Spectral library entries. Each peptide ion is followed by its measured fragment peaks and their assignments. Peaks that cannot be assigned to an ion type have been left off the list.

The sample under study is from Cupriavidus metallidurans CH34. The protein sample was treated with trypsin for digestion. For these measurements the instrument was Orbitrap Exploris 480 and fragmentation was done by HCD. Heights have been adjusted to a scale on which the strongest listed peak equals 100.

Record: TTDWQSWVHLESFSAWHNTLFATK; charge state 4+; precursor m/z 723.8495
203.102 | 70 b2
216.098 | 15 int QS
217.081 | 16 int TD
223.156 | 20 int HL-28
230.150 | 13 y2-18
235.108 | 14 int SF
237.134 | 25 int VH
248.160 | 61 y2
251.151 | 38 int HL
252.109 | 13 int HN
274.118 | 100 int SW
300.119 | 46 b3-18
302.113 | 40 int DW
315.145 | 20 int WQ
318.130 | 38 b3
319.197 | 45 y3
350.218 | 13 int VHL
402.178 | 18 int WQS
430.174 | 15 int DWQ
466.257 | 96 y4
517.202 | 14 int DWQS
559.292 | 14 y9^2
630.317 | 25 y16^3
680.398 | 22 y6
754.371 | 13 y19^3
755.373 | 14 y13^2
794.442 | 67 y7
819.890 | 16 y14^2
876.438 | 21 y15^2
931.500 | 71 y8
944.965 | 45 y16^2
1117.574 | 22 y9
1131.053 | 19 y19^2
1186.586 | 17 y20-17^2
1275.639 | 22 y11
1638.781 | 21 y14
1751.869 | 14 y15
Conf.: very high

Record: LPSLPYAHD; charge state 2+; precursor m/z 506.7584
110.071 | 72 H immonium
136.075 | 41 Y immonium
183.149 | 22 a2
211.144 | 20 b2
271.104 | 62 y2
280.166 | 32 b3-18
298.176 | 21 b3
332.160 | 16 int PYA
342.141 | 37 y3
450.212 | 25 y8^2
469.218 | 11 int PYAH
602.256 | 100 y5
715.343 | 16 y6
802.369 | 28 y7
Conf.: very high

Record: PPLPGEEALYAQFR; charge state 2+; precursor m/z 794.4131
159.077 | 11 int GE-28
167.117 | 9 a2
175.119 | 14 y1
183.150 | 23 int PL-28
187.071 | 8 int GE
195.112 | 19 b2
211.144 | 19 int PL
284.124 | 13 int PGE
308.196 | 38 b3
640.819 | 33 y11^2
684.345 | 13 y5
868.473 | 15 y7
997.498 | 10 y8
1126.560 | 8 y9
1183.566 | 24 y10
1280.629 | 100 y11
1393.720 | 15 y12
Conf.: very high

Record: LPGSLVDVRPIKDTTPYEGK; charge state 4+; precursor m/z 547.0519
155.081 | 27 int PG
173.128 | 18 int SL-28
183.149 | 21 a2
185.165 | 11 int LV-28
186.124 | 9 y2-18
201.123 | 12 int SL
204.134 | 45 y2
211.144 | 11 b2
213.159 | 8 int LV
224.103 | 8 int PGS-18
233.129 | 15 int PY-28
240.133 | 24 int GSL-18
242.113 | 28 int PGS
256.175 | 7 int VR
258.145 | 10 int GSL
261.124 | 15 int PY
297.150 | 34 y5^2
315.166 | 20 y3-18
333.177 | 29 y3
337.186 | 10 b4-18
390.165 | 20 int PYE
454.264 | 15 int PIKD
466.315 | 8 int VRPI
496.235 | 13 y4
501.944 | 25 y13^3
517.806 | 7 b10^2
518.784 | 10 y19^4
519.032 | 11 y19^4+i
569.293 | 32 int PGSLVD
575.281 | 12 y5-18
593.293 | 100 y5
694.340 | 15 y6
752.411 | 38 y13^2
795.388 | 13 y7
809.924 | 32 y14^2
859.460 | 29 y15^2
910.417 | 11 y8
916.001 | 9 y16^2
959.517 | 10 y17^2
988.023 | 18 y18^2
Conf.: very high